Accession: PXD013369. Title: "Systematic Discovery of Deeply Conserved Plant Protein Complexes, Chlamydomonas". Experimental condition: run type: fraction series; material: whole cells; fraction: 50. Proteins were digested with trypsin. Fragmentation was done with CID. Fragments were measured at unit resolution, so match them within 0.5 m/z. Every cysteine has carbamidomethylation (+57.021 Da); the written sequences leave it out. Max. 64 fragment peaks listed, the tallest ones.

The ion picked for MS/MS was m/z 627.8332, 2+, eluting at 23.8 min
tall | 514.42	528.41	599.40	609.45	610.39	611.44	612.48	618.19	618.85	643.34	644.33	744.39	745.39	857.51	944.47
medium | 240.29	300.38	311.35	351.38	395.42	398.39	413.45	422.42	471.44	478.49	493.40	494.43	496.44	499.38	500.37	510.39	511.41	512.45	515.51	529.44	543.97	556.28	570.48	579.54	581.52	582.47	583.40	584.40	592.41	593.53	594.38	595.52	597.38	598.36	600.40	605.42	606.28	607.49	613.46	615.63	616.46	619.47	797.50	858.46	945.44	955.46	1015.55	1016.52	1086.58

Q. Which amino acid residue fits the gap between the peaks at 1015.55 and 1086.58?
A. With a residue mass of 71.04, alanine (A) matches the gap of 71.03.

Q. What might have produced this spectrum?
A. PAAASLTPAHYR
Reliability: 99%
Alternative assignments: none close

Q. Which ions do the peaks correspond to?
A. 240.29 (b3) | 511.41 (b6) | 543.97 (y10^2) | 579.54 (y11^2) | 594.38 (b7-18) | 612.48 (b7) | 618.85 (parent-18^2) | 643.34 (y5) | 644.33 (y5+i) | 744.39 (y6) | 745.39 (y6+i) | 857.51 (y7) | 858.46 (y7+i) | 944.47 (y8) | 945.44 (y8+i) | 1015.55 (y9) | 1016.52 (y9+i) | 1086.58 (y10)

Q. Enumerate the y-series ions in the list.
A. y5, y6, y7, y8, y9, y10 and y11.

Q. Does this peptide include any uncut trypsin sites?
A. Missed sites: 0.

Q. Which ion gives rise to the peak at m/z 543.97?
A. The peak at m/z 543.97 is the ion y10^2, which here means the last 10 residues (AASLTPAHYR), charge 2+.

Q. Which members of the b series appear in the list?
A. b3, b6 and b7.